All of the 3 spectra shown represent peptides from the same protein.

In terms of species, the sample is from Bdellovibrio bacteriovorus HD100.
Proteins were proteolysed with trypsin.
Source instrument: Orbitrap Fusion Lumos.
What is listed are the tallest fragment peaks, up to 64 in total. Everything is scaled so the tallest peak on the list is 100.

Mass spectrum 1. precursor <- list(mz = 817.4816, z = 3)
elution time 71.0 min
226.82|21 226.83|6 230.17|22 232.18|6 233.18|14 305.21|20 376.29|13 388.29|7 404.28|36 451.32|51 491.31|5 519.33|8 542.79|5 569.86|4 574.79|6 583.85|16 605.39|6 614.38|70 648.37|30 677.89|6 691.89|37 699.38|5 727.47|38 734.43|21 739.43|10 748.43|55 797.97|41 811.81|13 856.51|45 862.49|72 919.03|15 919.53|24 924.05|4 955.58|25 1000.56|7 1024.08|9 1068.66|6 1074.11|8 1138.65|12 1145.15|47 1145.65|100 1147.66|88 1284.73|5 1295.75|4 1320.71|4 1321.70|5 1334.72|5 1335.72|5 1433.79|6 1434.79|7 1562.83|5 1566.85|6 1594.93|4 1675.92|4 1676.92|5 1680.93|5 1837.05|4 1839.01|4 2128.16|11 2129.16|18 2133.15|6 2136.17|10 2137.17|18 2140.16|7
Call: (tmtpro)-VSNK(tmtpro)EESLVEIYK(tmtpro) (firm)
Peak labels: 305.21 is cleaved tag, 376.29 is a1, 404.28 is b1, 451.32 is y1, 491.31 is b2, 519.33 is b4^2+, 583.85 is b5^2+, 614.38 is y2, 648.37 is b6^2+, 691.89 is b7^2+, 727.47 is y3, 739.43 is b8-H2O^2+, 748.43 is b8^2+, 797.97 is b9^2+, 811.81 is p-NH3^3+, 856.51 is y4, 862.49 is b10^2+, 919.03 is b11^2+, 919.53 is b11^2+ M+1, 955.58 is y5, 1000.56 is b12^2+, 1024.08 is y12^2+, 1068.66 is y6, 1284.73 is y8, 1295.75 is b6, 1594.93 is b9, 1837.05 is b11

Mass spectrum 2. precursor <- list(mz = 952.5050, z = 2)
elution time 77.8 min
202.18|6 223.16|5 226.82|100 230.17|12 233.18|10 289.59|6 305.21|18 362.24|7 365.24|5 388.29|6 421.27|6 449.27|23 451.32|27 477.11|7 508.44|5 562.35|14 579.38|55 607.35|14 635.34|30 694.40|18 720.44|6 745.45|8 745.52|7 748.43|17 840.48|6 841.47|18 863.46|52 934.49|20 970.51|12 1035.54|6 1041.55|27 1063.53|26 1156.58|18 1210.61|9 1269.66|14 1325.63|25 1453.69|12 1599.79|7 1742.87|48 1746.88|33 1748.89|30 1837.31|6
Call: (tmtpro)-GSWLDAEFDQK(tmtpro) (firm)
Peak labels: 305.21 is cleaved tag, 362.24 is b1, 421.27 is a2, 449.27 is b2, 451.32 is y1, 562.35 is y2-NH3, 579.38 is y2, 607.35 is a3, 635.34 is b3, 694.40 is y3, 720.44 is a4, 748.43 is b4, 841.47 is y4, 863.46 is b5, 934.49 is b6, 970.51 is y5, 1035.54 is a7, 1041.55 is y6, 1063.53 is b7, 1156.58 is y7, 1210.61 is b8, 1269.66 is y8, 1325.63 is b9, 1453.69 is b10

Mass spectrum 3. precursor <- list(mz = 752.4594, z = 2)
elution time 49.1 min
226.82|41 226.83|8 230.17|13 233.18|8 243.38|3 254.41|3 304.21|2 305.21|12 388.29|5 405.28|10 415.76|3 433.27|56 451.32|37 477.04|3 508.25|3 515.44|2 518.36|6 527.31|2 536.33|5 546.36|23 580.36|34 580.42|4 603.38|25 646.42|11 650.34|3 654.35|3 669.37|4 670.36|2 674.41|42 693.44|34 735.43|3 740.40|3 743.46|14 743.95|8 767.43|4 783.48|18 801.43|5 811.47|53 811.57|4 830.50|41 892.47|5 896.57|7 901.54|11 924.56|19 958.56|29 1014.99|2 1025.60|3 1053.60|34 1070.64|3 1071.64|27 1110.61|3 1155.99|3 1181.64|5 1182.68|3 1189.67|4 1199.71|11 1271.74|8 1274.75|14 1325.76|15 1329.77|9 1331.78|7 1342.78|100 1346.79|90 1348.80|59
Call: (tmtpro)-QLGAHLEK(tmtpro) (firm)
Peak labels: 305.21 is cleaved tag, 405.28 is a1, 415.76 is y4^2+, 433.27 is b1, 451.32 is y1, 518.36 is a2, 527.31 is b7^2+, 536.33 is y7^2+, 546.36 is b2, 580.36 is y2, 603.38 is b3, 646.42 is a4, 674.41 is b4, 693.44 is y3, 743.46 is p-H2O^2+, 743.95 is p-NH3^2+, 783.48 is a5, 811.47 is b5, 830.50 is y4, 896.57 is a6, 901.54 is y5, 924.56 is b6, 958.56 is y6, 1025.60 is a7, 1053.60 is b7, 1071.64 is y7

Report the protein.
DNA-directed RNA polymerase subunit beta (rpoB, Q6MJ09).

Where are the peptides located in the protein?
GSWLDAEFDQK (199-209), VSNKEESLVEIYK (376-388), QLGAHLEK (1168-1175).

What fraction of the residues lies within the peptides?
32 of the 1412 residues, or 2%.